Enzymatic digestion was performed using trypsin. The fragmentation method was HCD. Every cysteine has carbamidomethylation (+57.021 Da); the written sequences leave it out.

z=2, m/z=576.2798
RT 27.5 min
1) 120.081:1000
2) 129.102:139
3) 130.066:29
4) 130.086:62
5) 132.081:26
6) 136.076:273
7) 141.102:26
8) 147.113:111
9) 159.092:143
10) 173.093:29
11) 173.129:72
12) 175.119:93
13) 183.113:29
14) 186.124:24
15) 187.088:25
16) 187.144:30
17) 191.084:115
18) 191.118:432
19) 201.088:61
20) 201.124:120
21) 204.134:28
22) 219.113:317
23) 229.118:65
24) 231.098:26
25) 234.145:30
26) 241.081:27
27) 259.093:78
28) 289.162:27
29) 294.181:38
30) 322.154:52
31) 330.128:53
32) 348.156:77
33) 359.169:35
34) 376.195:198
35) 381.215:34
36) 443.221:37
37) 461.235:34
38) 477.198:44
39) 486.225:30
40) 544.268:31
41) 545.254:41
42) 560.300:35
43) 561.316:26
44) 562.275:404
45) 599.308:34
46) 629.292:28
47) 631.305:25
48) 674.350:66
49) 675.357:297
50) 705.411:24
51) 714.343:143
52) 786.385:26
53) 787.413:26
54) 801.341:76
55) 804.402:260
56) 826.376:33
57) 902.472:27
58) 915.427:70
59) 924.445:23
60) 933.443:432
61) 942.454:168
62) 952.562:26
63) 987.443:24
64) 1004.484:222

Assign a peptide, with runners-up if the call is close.
FAEELWSNR - almost certain

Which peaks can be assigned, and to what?
- imm(F), 120.081
- a(2), 191.118
- y(7), 933.443
- y(4), 562.275
- b(2), 219.113
- y(5), 675.357
- y(6), 804.402
- y(8), 1004.484
- y(3), 376.195
- imm(W), 159.092
- y(1), 175.119
- internal-EE, 259.093
- b(3), 348.156
- y(7)-H2O, 915.427
- internal-AE, 201.088
- internal-AEE, 330.128
- b(4), 477.198
- y(3)-NH3, 359.169
- y(4)-H2O, 544.268
- internal-AE-CO, 173.093
- y(2), 289.162
- internal-EE-H2O, 241.081
- internal-EE-CO, 231.098
- y(6)-H2O, 786.385

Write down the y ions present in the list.
y1, y2, y3, y4, y5, y6, y7 and y8.